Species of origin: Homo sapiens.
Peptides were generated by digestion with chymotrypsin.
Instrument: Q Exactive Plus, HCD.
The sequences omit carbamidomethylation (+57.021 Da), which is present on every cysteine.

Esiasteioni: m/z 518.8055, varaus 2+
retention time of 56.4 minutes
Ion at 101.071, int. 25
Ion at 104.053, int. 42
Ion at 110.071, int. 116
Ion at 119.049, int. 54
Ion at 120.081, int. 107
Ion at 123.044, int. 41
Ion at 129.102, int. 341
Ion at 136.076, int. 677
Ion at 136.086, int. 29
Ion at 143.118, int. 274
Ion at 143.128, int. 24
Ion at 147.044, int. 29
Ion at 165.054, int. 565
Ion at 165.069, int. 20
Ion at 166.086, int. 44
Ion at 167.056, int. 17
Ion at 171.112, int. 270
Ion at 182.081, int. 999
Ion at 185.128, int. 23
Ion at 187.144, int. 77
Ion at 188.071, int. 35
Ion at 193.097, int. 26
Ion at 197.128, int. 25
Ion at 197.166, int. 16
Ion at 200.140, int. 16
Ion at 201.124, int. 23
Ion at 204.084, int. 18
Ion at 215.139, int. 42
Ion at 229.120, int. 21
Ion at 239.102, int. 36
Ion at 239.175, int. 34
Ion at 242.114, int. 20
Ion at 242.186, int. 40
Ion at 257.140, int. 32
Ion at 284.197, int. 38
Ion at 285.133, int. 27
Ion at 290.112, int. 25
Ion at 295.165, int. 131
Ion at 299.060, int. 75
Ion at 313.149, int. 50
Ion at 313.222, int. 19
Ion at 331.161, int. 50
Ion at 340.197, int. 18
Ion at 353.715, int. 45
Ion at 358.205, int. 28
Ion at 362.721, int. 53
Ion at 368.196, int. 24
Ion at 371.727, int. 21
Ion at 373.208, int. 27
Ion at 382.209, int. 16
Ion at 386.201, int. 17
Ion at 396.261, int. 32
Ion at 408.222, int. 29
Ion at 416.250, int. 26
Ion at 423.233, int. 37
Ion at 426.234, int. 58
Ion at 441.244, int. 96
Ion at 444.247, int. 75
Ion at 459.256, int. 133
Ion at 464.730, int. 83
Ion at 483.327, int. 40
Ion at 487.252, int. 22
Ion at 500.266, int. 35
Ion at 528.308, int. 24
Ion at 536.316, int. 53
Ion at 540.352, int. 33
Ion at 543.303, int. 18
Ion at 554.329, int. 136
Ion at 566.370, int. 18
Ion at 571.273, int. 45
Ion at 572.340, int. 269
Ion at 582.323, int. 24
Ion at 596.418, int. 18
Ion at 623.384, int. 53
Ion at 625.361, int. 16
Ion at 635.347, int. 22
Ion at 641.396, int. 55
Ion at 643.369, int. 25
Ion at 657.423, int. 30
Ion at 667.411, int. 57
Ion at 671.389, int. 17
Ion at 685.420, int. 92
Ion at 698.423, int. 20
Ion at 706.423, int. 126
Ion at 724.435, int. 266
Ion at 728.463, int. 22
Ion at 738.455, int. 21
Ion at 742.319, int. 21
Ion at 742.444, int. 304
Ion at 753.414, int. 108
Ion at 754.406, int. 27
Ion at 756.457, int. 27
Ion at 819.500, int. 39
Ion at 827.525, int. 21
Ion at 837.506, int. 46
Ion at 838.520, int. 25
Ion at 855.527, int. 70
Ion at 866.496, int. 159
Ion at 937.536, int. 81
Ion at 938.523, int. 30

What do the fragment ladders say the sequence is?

Precursor at m/z 518.8055 and 2+, hence neutral mass 1035.596 Da.

y ions in order from the C-terminus, measured from water plus a proton (19.018):
y1 182.081: +163.063 = Y
y2 295.165: +113.084 = L/I
y 753.414: +458.249 = a gap of unknown composition
y 866.496: +113.082 = L/I
y 937.536: +71.040 = A
Going from the last y ion to the whole peptide (MH+): 99.07 = V

b ladder as read from the N-terminus, with a proton (1.007) as the base:
b2 171.112: +170.105 = possibly A + V, or G + L/I (order not shown)
b3 284.197: +113.085 = L/I
b5 483.327: +199.130 = possibly A + K (order not shown)
b6 540.352: +57.025 = G
b7 641.396: +101.044 = T
b8 742.444: +101.048 = T
b9 855.527: +113.083 = L/I
Taking water and the last b ion from MH+ leaves 163.07 = Y

Reading, N- to C-terminus: VAL[199.130]GTTLY (unresolved stretches are given as masses). Any L could be I.

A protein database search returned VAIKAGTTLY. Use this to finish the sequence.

199.130 = KA (calculated 199.132)
Peptide mass: 1035.596 Da (calculated).

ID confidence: confident, 99%
Marked peaks: 182.08 y1, 295.17 y2, 753.41 y7, 866.50 y8, 937.54 y9, 171.11 b2, 284.20 b3, 483.33 b5, 540.35 b6, 641.40 b7, 742.44 b8, 371.73 b8++, 855.53 b9, 623.38 b7-H2O, 724.44 b8-H2O, 362.72 b8-H2O++, 143.12 a2, 185.13 int. AI, 187.14 int. TL-CO, 197.13 int. TL-H2O, 200.14 int. KA, 215.14 int. TL, 242.19 int. IK, 313.22 int. AIK, 331.16 int. AGTT, 358.21 int. KAGT, 373.21 int. GTTL, 136.08 imm(Y)